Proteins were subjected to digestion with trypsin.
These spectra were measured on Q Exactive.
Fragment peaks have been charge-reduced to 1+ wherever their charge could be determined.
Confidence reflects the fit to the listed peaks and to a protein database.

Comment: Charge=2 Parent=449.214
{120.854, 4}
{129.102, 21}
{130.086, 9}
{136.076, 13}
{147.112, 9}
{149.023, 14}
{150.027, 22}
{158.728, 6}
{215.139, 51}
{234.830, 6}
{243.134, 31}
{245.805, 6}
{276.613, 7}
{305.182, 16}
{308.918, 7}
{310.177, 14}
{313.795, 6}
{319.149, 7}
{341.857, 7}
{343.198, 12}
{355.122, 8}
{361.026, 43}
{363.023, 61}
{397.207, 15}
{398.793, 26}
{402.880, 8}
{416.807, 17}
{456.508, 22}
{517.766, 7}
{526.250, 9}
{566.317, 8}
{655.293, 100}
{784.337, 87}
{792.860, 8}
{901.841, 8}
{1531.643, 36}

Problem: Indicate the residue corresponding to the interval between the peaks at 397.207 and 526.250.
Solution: Subtraction gives 129.043, which matches the residue mass of glutamate (E) (129.043).

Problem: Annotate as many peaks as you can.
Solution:
147.112: y1 +K
310.177: y2 +Y
397.207: y3 +S
526.250: y4 +E
655.293: y5 +E
784.337: y6 +E
243.134: b2 +LE
129.102: y1-H2O
130.086: y1-NH3
319.149: y5-H2O^2
215.139: a2
136.076: imm Y

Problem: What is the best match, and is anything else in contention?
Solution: LEEESYK (high)

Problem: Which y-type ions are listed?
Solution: y1, y2, y3, y4, y5 and y6.

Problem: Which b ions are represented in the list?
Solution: b2.

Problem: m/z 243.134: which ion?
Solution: The ion b2 gives the peak at m/z 243.134; it corresponds to the first 2 residues (LE), charge 1+.